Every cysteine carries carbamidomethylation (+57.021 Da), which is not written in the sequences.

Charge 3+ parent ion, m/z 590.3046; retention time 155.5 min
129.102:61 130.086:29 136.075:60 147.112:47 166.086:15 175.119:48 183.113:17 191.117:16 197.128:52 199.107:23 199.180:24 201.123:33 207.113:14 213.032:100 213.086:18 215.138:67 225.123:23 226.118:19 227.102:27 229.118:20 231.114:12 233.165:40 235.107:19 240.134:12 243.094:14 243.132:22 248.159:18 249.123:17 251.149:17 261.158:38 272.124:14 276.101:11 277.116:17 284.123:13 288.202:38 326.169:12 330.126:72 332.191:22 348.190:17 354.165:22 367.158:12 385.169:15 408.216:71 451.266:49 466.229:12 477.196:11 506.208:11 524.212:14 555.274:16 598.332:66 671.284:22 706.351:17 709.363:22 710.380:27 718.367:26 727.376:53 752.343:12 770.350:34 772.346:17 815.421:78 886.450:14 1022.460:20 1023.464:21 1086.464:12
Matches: {"FM(ox)QTFVLAPEGTVANK": "near certain"}
Modified residues: oxidation on M2 | Elemental formula: C80H125N19O24S | Error: +3.1 ppm | Species: Danio rerio | Order not shown by the fragments: F1-T4, E10-V13
Annotation: 129.10 -> y(1)-H2O+, 130.09 -> y(1)-NH3+, 147.11 -> y(1)+, 261.16 -> y(2)+, 284.12 -> int PEG, 332.19 -> y(3)+, 348.19 -> int TFV, 385.17 -> int PEGT, 408.22 -> y(8)++, 506.21 -> b(4)-H2O+, 524.21 -> b(4)+, 555.27 -> int PEGTVA, 671.28 -> b(5)+, 706.35 -> b(6)-CH4SO+, 718.37 -> y(7)+, 752.34 -> b(6)-H2O+, 770.35 -> b(6)+, 815.42 -> y(8)+, 886.45 -> y(9)+

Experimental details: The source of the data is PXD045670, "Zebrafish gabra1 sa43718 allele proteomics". The material is from Danio rerio. The sample: material: whole brain homogenate. For digestion, trypsin was used. Instrument: Q Exactive.